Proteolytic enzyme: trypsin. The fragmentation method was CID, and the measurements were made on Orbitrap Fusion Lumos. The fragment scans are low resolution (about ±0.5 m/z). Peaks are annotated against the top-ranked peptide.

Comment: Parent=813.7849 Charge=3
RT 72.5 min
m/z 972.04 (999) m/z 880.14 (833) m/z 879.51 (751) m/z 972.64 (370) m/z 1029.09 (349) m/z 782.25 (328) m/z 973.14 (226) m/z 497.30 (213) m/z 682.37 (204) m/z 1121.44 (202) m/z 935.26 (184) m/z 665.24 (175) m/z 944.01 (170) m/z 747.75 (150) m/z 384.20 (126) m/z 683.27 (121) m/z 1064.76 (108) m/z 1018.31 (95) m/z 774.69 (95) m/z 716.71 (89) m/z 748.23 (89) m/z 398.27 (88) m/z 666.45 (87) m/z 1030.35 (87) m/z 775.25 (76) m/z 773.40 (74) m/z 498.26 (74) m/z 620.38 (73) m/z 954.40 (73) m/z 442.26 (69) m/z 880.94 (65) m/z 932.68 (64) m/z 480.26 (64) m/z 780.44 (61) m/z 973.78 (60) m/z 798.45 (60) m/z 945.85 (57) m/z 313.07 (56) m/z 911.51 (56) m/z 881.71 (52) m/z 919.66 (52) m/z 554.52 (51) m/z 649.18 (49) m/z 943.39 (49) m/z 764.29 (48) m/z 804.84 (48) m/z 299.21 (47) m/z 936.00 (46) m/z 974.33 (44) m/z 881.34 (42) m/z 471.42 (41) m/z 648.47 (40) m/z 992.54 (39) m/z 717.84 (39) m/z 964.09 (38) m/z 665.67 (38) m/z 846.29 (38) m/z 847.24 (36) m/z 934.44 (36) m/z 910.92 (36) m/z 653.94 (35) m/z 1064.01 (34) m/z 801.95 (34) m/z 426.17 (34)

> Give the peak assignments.
y16^2 (972.04), y14^2 (879.51), b5 (497.30), b7 (682.37), y19^2 (1121.44), y15^2 (944.01), y19^3 (747.75), b4 (384.20), b18^2 or y9 (1018.31), y12^2 (774.69), y11^2 (716.71), b5+i (498.26), y5 (620.38), b5-17 (480.26), b3 (313.07), y18^2 (1064.01)

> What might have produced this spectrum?
VVNALGQPIDGK[+229.1629]GDIITDQTR [0.99]

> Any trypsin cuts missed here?
Cleavage was missed after K12, for a total of 1.

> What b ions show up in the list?
b3, b4, b5 and b7.